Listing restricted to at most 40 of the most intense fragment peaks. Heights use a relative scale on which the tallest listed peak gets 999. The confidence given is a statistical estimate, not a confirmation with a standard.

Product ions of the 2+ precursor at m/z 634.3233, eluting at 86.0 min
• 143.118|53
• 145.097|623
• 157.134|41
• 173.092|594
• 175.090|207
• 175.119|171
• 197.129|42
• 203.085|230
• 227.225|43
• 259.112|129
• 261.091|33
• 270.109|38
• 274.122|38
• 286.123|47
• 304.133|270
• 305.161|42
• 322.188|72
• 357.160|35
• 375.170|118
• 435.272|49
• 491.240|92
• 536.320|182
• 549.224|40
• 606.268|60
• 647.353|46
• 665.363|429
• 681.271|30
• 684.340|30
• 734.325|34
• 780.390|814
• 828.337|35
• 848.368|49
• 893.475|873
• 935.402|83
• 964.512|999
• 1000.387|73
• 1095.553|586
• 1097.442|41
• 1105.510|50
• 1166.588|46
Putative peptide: TAMALDETLFR
Probability correct: 0.99
Modified residues: none
Formula: C55H90N14O18S
Calculated mass: 1266.6278 Da
Precursor mass error: +3.3 ppm
Bonds covered: 10 of 10
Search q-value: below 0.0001
Taxon: Danio rerio
Annotated peaks: 175.119: y1 | 322.188: y2 | 435.272: y3 | 536.320: y4 | 665.363: y5 | 780.390: y6 | 893.475: y7 | 964.512: y8 | 1095.553: y9 | 1166.588: y10 | 173.092: b2 | 304.133: b3 | 375.170: b4 | 305.161: y2-NH3 | 647.353: y5-H2O | 286.123: b3-H2O | 357.160: b4-H2O | 145.097: a2 | 175.090: internal AM-CO | 203.085: internal AM | 274.122: internal AMA

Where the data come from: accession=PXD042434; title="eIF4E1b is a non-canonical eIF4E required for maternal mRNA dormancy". Biological source: Danio rerio. Cleavage enzyme: trypsin. Fragmentation used: HCD.